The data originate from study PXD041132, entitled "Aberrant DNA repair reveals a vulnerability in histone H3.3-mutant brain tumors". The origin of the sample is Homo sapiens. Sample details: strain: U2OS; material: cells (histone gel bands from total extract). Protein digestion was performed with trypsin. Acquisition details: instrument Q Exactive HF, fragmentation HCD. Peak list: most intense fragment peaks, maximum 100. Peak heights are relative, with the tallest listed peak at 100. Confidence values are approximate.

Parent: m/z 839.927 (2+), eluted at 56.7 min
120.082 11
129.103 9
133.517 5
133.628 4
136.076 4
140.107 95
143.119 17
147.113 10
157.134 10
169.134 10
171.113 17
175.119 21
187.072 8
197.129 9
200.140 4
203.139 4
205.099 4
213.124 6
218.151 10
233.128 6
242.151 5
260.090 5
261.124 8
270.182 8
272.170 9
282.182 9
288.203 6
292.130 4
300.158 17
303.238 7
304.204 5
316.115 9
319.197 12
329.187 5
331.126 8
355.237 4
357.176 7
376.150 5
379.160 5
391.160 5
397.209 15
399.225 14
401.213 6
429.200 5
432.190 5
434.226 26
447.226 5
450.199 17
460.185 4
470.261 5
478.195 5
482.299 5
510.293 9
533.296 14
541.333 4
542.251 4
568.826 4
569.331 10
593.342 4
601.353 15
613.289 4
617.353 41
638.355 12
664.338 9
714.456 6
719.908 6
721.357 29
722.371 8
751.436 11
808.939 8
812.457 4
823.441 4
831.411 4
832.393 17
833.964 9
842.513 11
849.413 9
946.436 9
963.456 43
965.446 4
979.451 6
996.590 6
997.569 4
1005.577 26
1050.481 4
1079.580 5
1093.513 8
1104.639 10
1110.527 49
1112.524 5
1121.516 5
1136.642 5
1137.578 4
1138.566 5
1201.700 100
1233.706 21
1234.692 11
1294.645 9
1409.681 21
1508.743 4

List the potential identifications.
1. GLVDK[Propionyl]FNQGMVDTAK (highly likely, 90%)

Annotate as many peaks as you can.
120.082 [imm(F)] | 129.103 [y1-18] | 143.119 [a2] | 147.113 [y1] | 171.113 [b2] | 200.140 [y2-18] | 218.151 [y2] | 270.182 [b3] | 319.197 [y3] | 399.225 [VDK[Propionyl] internal] | 434.226 [y4] | 447.226 [DK[Propionyl]F internal] | 533.296 [y5] | 541.333 [a5] | 569.331 [b5] | 664.338 [y6] | 721.357 [y7] | 831.411 [precursor-17^2] | 832.393 [y8-17] | 849.413 [y8] | 946.436 [y9-17] | 963.456 [y9] | 1093.513 [y10-17] | 1110.527 [y10] | 1294.645 [y11] | 1409.681 [y12] | 1508.743 [y13]

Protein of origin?
Protein disulfide isomerase CRELD2 (CRELD2, Q6UXH1), residues 36 to 50.

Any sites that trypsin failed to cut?
No site was missed.

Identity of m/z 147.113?
m/z 147.113 is assigned as y1, that is, the last residue (K), charge 1+.